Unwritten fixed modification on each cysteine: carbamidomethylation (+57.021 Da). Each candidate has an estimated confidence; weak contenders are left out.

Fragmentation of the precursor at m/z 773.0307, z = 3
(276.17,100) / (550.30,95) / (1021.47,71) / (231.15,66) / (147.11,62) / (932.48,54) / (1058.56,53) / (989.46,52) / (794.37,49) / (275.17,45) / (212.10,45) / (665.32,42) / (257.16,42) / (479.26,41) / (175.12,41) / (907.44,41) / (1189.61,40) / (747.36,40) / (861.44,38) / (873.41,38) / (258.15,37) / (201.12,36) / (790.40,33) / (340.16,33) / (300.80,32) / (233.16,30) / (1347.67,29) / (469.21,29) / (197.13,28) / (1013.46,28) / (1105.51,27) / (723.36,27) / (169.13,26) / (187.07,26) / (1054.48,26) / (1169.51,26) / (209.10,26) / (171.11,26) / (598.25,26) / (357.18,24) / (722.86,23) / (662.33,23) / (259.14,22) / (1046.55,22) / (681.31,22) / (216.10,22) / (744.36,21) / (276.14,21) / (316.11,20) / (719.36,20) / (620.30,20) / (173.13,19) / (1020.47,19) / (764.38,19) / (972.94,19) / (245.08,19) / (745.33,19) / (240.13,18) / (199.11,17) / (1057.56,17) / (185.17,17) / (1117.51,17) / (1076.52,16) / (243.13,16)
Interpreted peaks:
147.11,y1
240.13,y4++
257.16,y2-H2O
258.15,y2-NH3
259.14,b2-NH3
275.17,y2
276.17,b2
316.11,internal EDA
340.16,internal PNQ
469.21,internal PNQE
479.26,y4
550.30,y5
665.32,y6
681.31,y17+++
744.36,b6
794.37,y7
873.41,b7
907.44,y8
972.94,y16++
989.46,y17-CH4SO++
1013.46,b17-NH3++
1020.47,b8
1021.47,y17++
1054.48,y9
1169.51,y10
Best candidate: KFPNQEEFKDM(ox)IEDAGFQK
Match confidence: firm, 99%
Backbone bonds with an ion: 14 of 18; Protein match: 2-methoxy-6-polyprenyl-1,4-benzoquinol methylase, mitochondrial (Coq5, Q4G064); Location: 290-308; Protein's organism: Rattus norvegicus; Measured neutral mass: 2316.070 Da; Residues the ladder does not order: K1-F2, N4-E6, G16-F17
Likely co-fragmented peptide: TPGTGSLAAAVETASGR [z=2] - y1 175.12, b2 199.11, b4 357.18, y6 620.30, y8 790.40, y9 861.44, y10 932.48, y13 1189.61

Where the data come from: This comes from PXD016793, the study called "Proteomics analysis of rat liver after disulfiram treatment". Sampled organism(s): Rattus norvegicus. Conditions of this sample: strain: Sprague-Dawley; material: liver; treatment: none (standard diet alone); dose: 0 mg/kg body weight; medium: standard diet; time: 12 weeks. Protease: trypsin. Spectra from Q Exactive, fragmentation method HCD.